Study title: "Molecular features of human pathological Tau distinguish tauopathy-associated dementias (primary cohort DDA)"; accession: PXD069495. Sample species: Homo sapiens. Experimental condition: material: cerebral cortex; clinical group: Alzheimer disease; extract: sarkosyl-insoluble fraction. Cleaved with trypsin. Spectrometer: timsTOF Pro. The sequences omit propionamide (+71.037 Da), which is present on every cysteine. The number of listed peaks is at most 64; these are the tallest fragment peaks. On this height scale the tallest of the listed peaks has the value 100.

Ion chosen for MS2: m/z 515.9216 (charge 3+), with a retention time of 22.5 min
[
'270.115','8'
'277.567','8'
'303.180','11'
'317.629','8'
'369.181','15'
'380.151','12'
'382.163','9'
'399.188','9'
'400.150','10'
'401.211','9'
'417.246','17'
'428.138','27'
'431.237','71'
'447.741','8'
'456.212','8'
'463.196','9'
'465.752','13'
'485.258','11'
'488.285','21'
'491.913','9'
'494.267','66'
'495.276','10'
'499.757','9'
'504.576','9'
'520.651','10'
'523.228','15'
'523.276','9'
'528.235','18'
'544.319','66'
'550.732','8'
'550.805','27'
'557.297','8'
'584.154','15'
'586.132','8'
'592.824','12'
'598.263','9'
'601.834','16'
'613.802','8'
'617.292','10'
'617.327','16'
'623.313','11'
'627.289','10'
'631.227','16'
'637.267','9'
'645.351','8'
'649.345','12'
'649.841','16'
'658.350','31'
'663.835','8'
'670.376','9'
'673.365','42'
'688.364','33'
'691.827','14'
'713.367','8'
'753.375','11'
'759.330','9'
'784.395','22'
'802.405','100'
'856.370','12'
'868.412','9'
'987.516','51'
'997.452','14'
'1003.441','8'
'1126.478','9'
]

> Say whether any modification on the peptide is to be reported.
No reportable modification.

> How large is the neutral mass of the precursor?
1544.743 Da, i.e. (m/z − 1.00728) × 3.

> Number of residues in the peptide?
13 residues in total.

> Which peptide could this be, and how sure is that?
DDNTIGKEEIQQR
Conf.: almost certain

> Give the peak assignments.
y2 (303.18); y3 (431.24); y4 (544.32); y5 (673.37); y6 (802.41); y7++ (465.75); y8 (987.52); y8++ (494.27); y9++ (550.81); y11++ (658.35); y6-H2O (784.40); y8-H2O++ (485.26); y10-NH3++ (592.82); y11-H2O++ (649.35); y11-NH3++ (649.84); b4-H2O (428.14); b8-NH3 (856.37)

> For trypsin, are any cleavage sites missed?
1 left uncut: after K7.